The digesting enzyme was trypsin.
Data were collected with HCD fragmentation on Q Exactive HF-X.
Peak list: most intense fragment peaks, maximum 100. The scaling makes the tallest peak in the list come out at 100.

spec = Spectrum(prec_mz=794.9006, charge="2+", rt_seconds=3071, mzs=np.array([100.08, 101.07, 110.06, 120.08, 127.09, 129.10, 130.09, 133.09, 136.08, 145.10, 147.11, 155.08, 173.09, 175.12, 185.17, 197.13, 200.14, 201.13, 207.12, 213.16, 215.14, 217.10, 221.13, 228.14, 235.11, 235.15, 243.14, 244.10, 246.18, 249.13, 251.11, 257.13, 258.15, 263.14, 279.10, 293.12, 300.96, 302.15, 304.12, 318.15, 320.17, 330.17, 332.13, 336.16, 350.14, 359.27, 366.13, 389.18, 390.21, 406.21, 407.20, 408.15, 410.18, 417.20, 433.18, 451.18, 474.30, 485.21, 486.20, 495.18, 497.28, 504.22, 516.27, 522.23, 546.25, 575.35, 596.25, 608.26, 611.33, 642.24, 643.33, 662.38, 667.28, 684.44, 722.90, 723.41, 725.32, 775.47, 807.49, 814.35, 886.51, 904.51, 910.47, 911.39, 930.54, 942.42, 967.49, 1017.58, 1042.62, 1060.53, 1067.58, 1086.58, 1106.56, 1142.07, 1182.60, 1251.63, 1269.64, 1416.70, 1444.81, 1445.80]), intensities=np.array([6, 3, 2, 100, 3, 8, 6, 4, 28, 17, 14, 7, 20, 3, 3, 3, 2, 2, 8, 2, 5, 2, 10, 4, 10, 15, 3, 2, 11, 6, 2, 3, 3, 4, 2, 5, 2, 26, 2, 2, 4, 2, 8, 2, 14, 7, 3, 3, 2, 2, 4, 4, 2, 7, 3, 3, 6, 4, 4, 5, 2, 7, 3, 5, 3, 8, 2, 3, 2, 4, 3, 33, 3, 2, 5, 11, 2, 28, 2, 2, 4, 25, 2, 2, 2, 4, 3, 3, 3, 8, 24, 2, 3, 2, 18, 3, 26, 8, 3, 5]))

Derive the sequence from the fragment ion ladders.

Charge 2+ and m/z 794.9006 put the neutral mass of the precursor at 1587.787 Da.

For the y series, read from the C-terminus and start from water plus a proton (19.018):
y1 147.11: +128.09 = K
y2 246.18: +99.07 = V
y3 359.27: +113.09 = L/I
y4 474.30: +115.03 = D
y5 575.35: +101.05 = T
y6 662.38: +87.03 = S
y7 775.47: +113.09 = L/I
y8 904.51: +129.04 = E
y9 1067.58: +163.07 = Y
y10 1182.60: +115.02 = D
y11 1269.64: +87.04 = S
y12 1416.70: +147.06 = F
Beyond the last y ion, up to the whole peptide (MH+): 172.09 = perhaps A + T (order unknown)

b series (read from the N-terminus; start 1.007, a proton):
b2 173.09: +172.08 = perhaps A + T (order unknown)
b3 320.17: +147.08 = F
b4 407.20: +87.03 = S
b5 522.23: +115.03 = D

Sequence with mass gaps: {172.08}FSDYELSTDLVK. Mass does not tell L from I, so L stands for either.

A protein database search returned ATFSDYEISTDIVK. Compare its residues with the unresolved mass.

Gap 172.08 -> AT (172.085)
Whole peptide: calculated 1587.767 Da, measured 1587.787.

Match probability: 0.99
Explained peaks: y1+ (147.11) | y2+ (246.18) | y3+ (359.27) | y4+ (474.30) | y5+ (575.35) | y6+ (662.38) | y7+ (775.47) | y8+ (904.51) | y9+ (1067.58) | y10+ (1182.60) | y11+ (1269.64) | y12+ (1416.70) | b2+ (173.09) | b3+ (320.17) | b4+ (407.20) | b5+ (522.23) | y1-H2O+ (129.10) | y1-NH3+ (130.09) | y8-H2O+ (886.51) | y11-H2O+ (1251.63) | b2-H2O+ (155.08) | b3-H2O+ (302.15) | b4-H2O+ (389.18) | b5-H2O+ (504.22) | b6-H2O+ (667.28) | a2+ (145.10) | internal-IV-CO (185.17) | internal-IS (201.13) | internal-FS-CO (207.12) | internal-IV (213.16) | internal-EI-CO (215.14) | internal-FS-H2O (217.10) | internal-TF-CO (221.13) | internal-FS (235.11) | internal-EI (243.14) | internal-TF (249.13) | internal-DY-CO (251.11) | internal-DY (279.10) | internal-YE (293.12) | internal-STD (304.12) | internal-TFS-H2O (318.15) | internal-EIS (330.17) | internal-FSD-H2O (332.13) | internal-TFS (336.16) | internal-FSD (350.14) | internal-SDY (366.13) | internal-YEI (406.21) | internal-DYE (408.15) | internal-ISTD (417.20) | internal-SDYE (495.18) | imm(F) (120.08) | imm(Y) (136.08)